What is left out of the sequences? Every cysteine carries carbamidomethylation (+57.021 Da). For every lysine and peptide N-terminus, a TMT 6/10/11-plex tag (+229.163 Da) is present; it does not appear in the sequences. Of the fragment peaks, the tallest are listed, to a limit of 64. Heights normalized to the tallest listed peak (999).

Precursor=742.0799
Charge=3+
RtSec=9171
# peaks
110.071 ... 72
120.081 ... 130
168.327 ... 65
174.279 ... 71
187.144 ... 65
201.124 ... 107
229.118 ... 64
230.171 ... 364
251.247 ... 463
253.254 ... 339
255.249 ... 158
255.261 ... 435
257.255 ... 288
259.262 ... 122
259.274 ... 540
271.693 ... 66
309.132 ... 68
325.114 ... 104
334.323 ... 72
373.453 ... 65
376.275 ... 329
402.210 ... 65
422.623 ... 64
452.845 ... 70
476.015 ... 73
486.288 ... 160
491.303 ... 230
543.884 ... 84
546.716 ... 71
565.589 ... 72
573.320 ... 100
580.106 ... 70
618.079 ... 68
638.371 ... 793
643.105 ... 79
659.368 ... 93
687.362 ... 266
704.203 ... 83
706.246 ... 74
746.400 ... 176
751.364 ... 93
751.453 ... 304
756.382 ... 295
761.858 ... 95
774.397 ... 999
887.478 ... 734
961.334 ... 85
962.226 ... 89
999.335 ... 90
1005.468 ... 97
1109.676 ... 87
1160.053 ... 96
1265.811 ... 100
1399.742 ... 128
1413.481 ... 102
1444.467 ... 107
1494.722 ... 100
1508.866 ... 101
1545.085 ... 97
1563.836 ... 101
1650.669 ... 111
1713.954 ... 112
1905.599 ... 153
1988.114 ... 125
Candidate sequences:
1. AGQSNSIIDGSTLIFDK 0.99
PTMs: only the fixed ones | Calculated mass: 2223.2153 Da | Mass error: +1.2 ppm | Intensity explained: 45% | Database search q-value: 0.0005 | Observed mass: 2223.218 Da
What each peak is: b6 = 774.397 | y3 = 638.371 | b7 = 887.478 | tag ion = 230.171 | y1 = 376.275 | y4 = 751.453 | b6-H2O = 756.382 | b5 = 687.362 | y2 = 491.303 | a6 = 746.400 | b3 = 486.288 | immonium F = 120.081 | b4 = 573.320 | a5 = 659.368

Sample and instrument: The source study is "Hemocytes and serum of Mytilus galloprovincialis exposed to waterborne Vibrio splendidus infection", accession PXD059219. Sample origin: Mytilus galloprovincialis. Mediterranean mussels were challenged with waterborne Vibrio splendidus for 24 hours and hemolymph proteomes were compared with unchallenged controls. Hemocytes and serum were analysed separately, each as a TMT 10-plex of 5 control and 5 infected pools, fractionated into 8 high-pH fractions. Proteolysis was carried out with trypsin. The mass spectrometer used for acquisition was LTQ Orbitrap Elite.